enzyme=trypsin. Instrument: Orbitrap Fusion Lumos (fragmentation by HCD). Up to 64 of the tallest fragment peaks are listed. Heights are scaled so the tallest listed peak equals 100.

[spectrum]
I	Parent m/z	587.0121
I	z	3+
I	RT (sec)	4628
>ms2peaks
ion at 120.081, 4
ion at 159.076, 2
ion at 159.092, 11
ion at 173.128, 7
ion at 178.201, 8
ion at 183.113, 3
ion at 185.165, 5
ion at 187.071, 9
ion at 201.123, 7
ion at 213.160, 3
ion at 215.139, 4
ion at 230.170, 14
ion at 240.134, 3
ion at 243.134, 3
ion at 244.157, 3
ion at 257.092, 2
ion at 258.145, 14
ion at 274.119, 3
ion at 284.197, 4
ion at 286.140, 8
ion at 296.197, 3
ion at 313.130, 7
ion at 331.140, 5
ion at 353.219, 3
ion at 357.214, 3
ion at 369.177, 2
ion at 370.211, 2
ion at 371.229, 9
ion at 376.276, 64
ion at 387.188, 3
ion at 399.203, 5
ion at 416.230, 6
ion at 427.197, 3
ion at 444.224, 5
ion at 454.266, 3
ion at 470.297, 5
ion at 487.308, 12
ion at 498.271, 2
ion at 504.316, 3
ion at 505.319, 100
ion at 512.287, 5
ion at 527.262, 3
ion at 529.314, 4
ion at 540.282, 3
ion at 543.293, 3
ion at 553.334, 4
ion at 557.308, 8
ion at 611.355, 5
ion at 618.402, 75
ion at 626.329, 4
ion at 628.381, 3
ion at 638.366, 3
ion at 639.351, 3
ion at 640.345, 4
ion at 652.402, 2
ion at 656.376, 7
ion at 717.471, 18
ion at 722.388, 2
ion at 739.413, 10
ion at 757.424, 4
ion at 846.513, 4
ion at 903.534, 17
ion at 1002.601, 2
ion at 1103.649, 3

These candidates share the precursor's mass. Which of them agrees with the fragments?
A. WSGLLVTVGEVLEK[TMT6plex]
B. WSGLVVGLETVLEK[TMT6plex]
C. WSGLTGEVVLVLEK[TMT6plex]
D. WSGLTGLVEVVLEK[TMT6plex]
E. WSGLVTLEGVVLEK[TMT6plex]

A, that is, WSGLLVTVGEVLEK[TMT6plex]. In terms of matched b and y ions, the counts are 14 for A, 8 for B, 7 for C, 7 for D and 10 for E.

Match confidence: firm
Fragment annotation: 376.276 -> y(1) | 505.319 -> y(2) | 618.402 -> y(3) | 717.471 -> y(4) | 846.513 -> y(5) | 903.534 -> y(6) | 1002.601 -> y(7) | 1103.649 -> y(8) | 274.119 -> b(2) | 331.140 -> b(3) | 444.224 -> b(4) | 557.308 -> b(5) | 656.376 -> b(6) | 757.424 -> b(7) | 487.308 -> y(2)-H2O | 244.157 -> y(2)-H2O^2 | 313.130 -> b(3)-H2O | 638.366 -> b(6)-H2O | 739.413 -> b(7)-H2O | 416.230 -> a(4) | 529.314 -> a(5) | 628.381 -> a(6) | 159.076 -> int GE-CO | 173.128 -> int VT-CO | 183.113 -> int VT-H2O | 185.165 -> int LV-CO | 187.071 -> int GE | 201.123 -> int VT | 213.160 -> int LV | 215.139 -> int LE-CO | 240.134 -> int SGL-H2O | 243.134 -> int LE | 258.145 -> int SGL | 284.197 -> int GLL | 286.140 -> int VGE | 357.214 -> int VTVG | 371.229 -> int SGLL | 387.188 -> int TVGE | 159.092 -> W immonium | 230.170 -> whole tag